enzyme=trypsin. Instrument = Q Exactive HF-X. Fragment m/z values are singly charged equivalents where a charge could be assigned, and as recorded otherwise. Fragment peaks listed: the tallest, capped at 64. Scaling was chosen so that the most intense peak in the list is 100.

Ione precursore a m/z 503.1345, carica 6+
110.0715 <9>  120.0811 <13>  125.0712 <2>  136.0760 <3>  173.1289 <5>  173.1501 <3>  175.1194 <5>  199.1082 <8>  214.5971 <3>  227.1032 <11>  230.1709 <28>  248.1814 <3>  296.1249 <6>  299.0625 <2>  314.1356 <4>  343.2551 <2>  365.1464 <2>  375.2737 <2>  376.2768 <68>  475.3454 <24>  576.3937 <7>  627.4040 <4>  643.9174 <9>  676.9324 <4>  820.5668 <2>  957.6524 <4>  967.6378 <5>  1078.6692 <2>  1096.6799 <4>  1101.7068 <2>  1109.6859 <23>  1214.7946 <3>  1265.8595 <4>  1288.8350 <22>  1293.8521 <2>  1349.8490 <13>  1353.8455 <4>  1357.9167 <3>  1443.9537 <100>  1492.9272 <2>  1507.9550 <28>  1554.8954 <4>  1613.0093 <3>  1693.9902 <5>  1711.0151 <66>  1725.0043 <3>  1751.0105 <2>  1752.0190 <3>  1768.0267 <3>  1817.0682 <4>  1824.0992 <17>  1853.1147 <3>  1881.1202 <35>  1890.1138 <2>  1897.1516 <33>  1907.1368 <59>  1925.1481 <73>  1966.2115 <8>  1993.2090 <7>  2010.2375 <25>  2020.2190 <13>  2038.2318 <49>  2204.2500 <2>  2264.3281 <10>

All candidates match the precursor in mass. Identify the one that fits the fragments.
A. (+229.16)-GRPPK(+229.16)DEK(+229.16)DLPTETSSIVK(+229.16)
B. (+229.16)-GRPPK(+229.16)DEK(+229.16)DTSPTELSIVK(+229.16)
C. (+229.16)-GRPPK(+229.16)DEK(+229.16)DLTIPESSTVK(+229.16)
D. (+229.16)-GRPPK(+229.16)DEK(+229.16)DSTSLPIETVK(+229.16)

The answer is C, (+229.16)-GRPPK(+229.16)DEK(+229.16)DLTIPESSTVK(+229.16). Per candidate, the matched b and y ions number 5 for A, 4 for B, 9 for C and 5 for D.

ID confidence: near certain
Peak identities: 199.11 is internal PE-CO, 227.10 is internal PE, 230.17 is cleaved tag, 296.12 is internal PES-H2O, 314.14 is internal PES, 376.28 is y(1), 475.35 is y(2), 576.39 is y(3), 1109.69 is b(6), 1693.99 is b(9)-NH3, 1711.02 is b(9), 1824.10 is b(10), 1897.15 is a(11), 1907.14 is b(11)-H2O, 1925.15 is b(11), 2010.24 is a(12), 2020.22 is b(12)-H2O, 2038.23 is b(12), 2264.33 is b(14)